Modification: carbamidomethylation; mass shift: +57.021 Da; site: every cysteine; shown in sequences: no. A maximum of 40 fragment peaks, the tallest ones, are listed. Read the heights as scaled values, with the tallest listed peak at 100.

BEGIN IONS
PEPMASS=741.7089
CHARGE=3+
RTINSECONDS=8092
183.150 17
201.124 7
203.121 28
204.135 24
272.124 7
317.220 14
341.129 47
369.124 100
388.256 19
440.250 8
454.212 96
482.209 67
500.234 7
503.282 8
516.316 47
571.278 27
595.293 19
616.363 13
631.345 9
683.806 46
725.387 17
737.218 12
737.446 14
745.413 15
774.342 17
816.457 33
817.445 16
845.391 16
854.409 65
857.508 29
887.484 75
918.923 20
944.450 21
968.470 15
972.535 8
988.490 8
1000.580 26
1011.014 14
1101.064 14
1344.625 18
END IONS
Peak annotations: y4 at 516.316 | y5 +D at 631.345 | y7 +IL at 857.508 | y12++ at 725.387 | b6 at 774.342 | b7 +A at 845.391 | b8 +V at 944.450 | b11++ +VWD(na) at 683.806 | b14++ +ILD at 854.409 | b15++ +E at 918.923 | b16++ +V at 968.470 | y16-NH3++ at 988.490 | a2 at 203.121
Candidates, best first:
  MVEREEAVVWDILDEVIR with a sodium ion in place of a proton (+21.982 Da); the site is not settled (prob. 40%)
Neutral mass: 2222.105 Da

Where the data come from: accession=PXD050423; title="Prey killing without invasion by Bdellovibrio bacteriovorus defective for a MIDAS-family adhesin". Conditions of this sample: organism: Escherichia coli prey with Bdellovibrio bacteriovorus predator; strain: B. bacteriovorus HD100 Δbd0875 on E. coli S17-1; material: empty bdelloplasts enriched by Percoll gradient; genotype: predator deletion of bd0875 (MIDAS adhesin). For digestion, trypsin was used. Setup: Q Exactive, HCD.